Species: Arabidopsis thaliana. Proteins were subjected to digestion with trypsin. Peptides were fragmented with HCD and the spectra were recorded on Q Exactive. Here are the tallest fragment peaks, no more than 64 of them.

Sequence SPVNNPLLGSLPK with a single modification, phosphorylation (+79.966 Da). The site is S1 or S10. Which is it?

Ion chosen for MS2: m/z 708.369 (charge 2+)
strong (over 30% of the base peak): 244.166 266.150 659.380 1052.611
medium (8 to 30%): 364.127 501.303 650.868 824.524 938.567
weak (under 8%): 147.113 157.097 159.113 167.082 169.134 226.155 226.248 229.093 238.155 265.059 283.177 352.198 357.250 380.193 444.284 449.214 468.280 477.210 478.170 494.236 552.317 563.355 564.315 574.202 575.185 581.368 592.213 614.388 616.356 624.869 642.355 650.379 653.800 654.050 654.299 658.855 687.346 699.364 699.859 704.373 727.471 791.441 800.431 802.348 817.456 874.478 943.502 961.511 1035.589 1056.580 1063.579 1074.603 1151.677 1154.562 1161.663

S1 accounts for b3 at 364.127, y8 at 824.524 and y10 at 1052.611, which S10 cannot do. S1 is the site: S[Phospho]PVNNPLLGSLPK.

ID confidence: 99%
Peak assignments:
| m/z | ion |
|---|---|
| 147.113 | y1 |
| 167.082 | b2-H3PO4 |
| 226.155 | y2-H2O |
| 229.093 | int(NN) |
| 244.166 | y2 |
| 265.059 | b2 |
| 266.150 | b3-H3PO4 |
| 357.250 | y3 |
| 364.127 | b3 |
| 380.193 | b4-H3PO4 |
| 444.284 | y4 |
| 468.280 | int(PLLGS) |
| 478.170 | b4 |
| 494.236 | b5-H3PO4 |
| 501.303 | y5 |
| 574.202 | b5-H2O |
| 575.185 | b5-NH3 |
| 581.368 | int(PLLGSL) |
| 592.213 | b5 |
| 614.388 | y6 |
| 616.356 | y12-NH3 2+ |
| 624.869 | y12 2+ |
| 659.380 | precursor-H3PO4 2+ |
| 699.364 | precursor-H2O 2+ |
| 699.859 | precursor-NH3 2+ |
| 704.373 | b7-H3PO4 |
| 727.471 | y7 |
| 802.348 | b7 |
| 817.456 | b8-H3PO4 |
| 824.524 | y8 |
| 874.478 | b9-H3PO4 |
| 938.567 | y9 |
| 961.511 | b10-H3PO4 |
| 1035.589 | y10-NH3 |
| 1052.611 | y10 |
| 1074.603 | b11-H3PO4 |
| 1151.677 | y11 |
| 1154.562 | b11-H2O |